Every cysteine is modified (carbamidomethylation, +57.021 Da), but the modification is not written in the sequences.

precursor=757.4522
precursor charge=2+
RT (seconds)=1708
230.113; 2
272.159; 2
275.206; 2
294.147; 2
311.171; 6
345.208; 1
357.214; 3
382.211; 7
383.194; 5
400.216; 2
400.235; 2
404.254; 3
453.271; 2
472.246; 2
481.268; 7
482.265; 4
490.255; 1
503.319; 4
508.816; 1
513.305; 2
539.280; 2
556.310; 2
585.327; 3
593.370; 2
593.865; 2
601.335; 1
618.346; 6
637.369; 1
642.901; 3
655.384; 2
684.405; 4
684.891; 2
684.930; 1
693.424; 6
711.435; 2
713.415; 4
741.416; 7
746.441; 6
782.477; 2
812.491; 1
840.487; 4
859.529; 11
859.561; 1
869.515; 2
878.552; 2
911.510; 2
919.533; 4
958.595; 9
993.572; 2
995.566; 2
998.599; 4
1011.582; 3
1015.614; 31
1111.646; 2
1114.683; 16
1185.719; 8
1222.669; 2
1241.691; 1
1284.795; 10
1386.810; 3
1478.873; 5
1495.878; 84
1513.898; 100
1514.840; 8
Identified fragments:
  1513.898 p
  1015.614 y(9)
  1114.683 y(10)
  859.529 y(7)
  1284.795 y(12)
  958.595 y(8)
  1185.719 y(11)
  382.211 b(4)-H2O
  693.424 y(13)²⁺
  311.171 b(3)-H2O
  618.346 y(5)
  746.441 y(6)
  383.194 b(4)-NH3
  482.265 b(5)-NH3
  503.319 y(4)
  998.599 y(9)-NH3
  684.405 b(13)²⁺
  1011.582 b(10)
  642.901 y(12)²⁺
  404.254 y(3)
  357.214 internal IKD
  272.159 internal TVA
  1222.669 b(12)-NH3
  993.572 b(10)-H2O
  556.310 b(6)
  593.370 y(11)²⁺
  400.216 b(4)
  275.206 y(2)
  230.113 b(2)
  878.552 b(9)-H2O
  655.384 b(7)
  539.280 b(6)-NH3
  637.369 b(7)-H2O
Ranked matches:
1. QTVAVGVIKDVEKK | very high
Mods: none; Calculated monoisotopic mass: 1512.8875 Da; Intensity explained: 62%; Bonds covered: 13 of 13; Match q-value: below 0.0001; Measured neutral mass: 1512.890 Da; Residues the ladder does not order: none

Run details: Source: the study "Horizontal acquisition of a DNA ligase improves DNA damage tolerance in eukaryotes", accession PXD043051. Sample: Adineta vaga. Sample details: material: whole animal soluble protein extract. Enzyme: trypsin. MS/MS acquired on timsTOF Pro.